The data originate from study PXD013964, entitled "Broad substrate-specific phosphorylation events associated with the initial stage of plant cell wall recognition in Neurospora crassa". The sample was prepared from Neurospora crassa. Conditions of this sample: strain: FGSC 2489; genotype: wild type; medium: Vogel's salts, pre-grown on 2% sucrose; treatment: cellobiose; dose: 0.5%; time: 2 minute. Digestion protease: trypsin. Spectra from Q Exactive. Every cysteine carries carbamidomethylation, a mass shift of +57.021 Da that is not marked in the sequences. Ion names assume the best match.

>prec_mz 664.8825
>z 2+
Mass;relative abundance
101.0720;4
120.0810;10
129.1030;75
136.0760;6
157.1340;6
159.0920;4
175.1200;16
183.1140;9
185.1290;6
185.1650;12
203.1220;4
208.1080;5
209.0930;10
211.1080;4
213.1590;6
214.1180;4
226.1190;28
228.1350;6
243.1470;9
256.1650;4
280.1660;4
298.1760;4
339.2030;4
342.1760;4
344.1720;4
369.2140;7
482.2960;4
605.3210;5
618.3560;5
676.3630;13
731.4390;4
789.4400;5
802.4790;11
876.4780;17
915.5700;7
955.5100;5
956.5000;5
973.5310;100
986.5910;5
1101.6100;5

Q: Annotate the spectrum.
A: y1 +R = 175.1200 | y4 +LMW = 605.3210 | y5 +A = 676.3630 | y6 +I = 789.4400 | y7 +S = 876.4780 | y8 +P = 973.5310 | y9 +K = 1101.6100 | b2 +LN = 228.1350 | y2-NH3 = 344.1720 | y8-H2O = 955.5100 | y8-NH3 = 956.5000 | b2-NH3 = 211.1080 | b3-NH3 = 339.2030 | int. IA-CO = 157.1340 | int. IA = 185.1290 | int. NK = 243.1470 | int. PSI-H2O = 280.1660 | int. PSI = 298.1760 | int. PSIA = 369.2140 | int. PSIAL = 482.2960 | Imm-W = 159.0920

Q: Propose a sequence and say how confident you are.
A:
#1 LNKPSIALMWR, probability 99%

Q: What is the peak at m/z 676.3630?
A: That's y5 at m/z 676.3630, in other words the last 5 residues (ALMWR), charge 1+.

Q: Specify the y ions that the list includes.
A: y1, y4, y5, y6, y7, y8 and y9.

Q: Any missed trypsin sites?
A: No, none.